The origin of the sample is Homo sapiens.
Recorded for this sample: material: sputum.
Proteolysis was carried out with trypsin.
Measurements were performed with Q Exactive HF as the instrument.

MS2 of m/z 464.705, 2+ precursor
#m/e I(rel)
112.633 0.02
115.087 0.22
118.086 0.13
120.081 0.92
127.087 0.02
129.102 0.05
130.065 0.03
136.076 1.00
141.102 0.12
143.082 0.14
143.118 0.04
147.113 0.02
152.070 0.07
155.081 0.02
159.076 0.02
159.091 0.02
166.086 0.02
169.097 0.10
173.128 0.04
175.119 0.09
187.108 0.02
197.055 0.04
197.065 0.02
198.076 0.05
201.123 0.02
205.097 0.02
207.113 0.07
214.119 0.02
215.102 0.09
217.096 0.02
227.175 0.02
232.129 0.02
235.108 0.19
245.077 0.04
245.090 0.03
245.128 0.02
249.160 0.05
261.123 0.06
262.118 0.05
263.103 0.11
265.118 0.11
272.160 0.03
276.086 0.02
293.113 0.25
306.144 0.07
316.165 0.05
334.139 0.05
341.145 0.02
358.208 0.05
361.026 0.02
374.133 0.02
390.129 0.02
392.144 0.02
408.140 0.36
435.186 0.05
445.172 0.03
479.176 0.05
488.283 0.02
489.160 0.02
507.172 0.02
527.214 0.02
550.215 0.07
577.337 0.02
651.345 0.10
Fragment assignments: {"y1 +V": 118.086, "y2 +N": 232.129, "b2 +AA": 143.082, "b3 +Y": 306.144, "b4 +E": 435.186, "b5 +D": 550.215, "y2-H2O": 214.119, "y2-NH3": 215.102, "a2": 115.087, "internal-AY-CO": 207.113, "internal-AY": 235.108, "internal-ED": 245.077, "internal-FN": 262.118, "internal-DF": 263.103, "internal-YE-CO": 265.118, "internal-YE": 293.113, "internal-EDF-H2O": 374.133, "internal-YED-H2O": 390.129, "internal-EDF": 392.144, "internal-YED": 408.140, "internal-AYED": 479.176, "immonium F": 120.081, "immonium Y": 136.076}
Sequence: AAYEDFNV
Assignment confidence: 0.80
Alternative assignments: none
Neutral mass: 927.395 Da